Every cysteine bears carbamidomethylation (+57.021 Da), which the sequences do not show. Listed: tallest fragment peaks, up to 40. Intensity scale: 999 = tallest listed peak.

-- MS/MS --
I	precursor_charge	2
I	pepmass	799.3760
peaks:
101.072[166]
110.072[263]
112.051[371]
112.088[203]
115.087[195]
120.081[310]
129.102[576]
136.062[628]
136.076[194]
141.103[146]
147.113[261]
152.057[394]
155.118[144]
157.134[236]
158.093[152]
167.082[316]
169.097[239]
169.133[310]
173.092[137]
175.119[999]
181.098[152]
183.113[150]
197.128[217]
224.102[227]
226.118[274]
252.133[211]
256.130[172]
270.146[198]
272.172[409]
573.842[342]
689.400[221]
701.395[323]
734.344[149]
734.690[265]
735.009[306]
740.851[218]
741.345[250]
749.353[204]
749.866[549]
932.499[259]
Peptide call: ALGGS[+79.9663]EAGWTSTKPR
Match confidence: strong, 90%
Alternative assignments: none close
PTMs: phosphorylation on S5 | Elemental formula: C65H105N20O25P | Calculated monoisotopic mass: 1596.7297 Da | Precursor error: +4.8 ppm | Explained intensity: 22% | Bond coverage: 4 of 14 | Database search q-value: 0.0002 | Protein match: Histone-lysine N-methyltransferase, H3 lysine-4 specific (set-1, Q8X0S9) | Protein's organism: Neurospora crassa
Ions assigned:
112.088: imm(R-17)
157.134: a2
158.093: y1-17
175.119: y1
272.172: y2
689.400: y6
932.499: y8

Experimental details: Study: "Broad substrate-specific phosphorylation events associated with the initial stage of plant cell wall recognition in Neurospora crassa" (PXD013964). Sampled organism(s): Neurospora crassa. Recorded for this sample: strain: FGSC 2489; genotype: wild type; medium: Vogel's salts, pre-grown on 2% sucrose; treatment: cellobiose; dose: 0.5%; time: 2 minute; extract: IMAC phosphopeptide enrichment. Proteins were digested with trypsin. These spectra were measured on Q Exactive.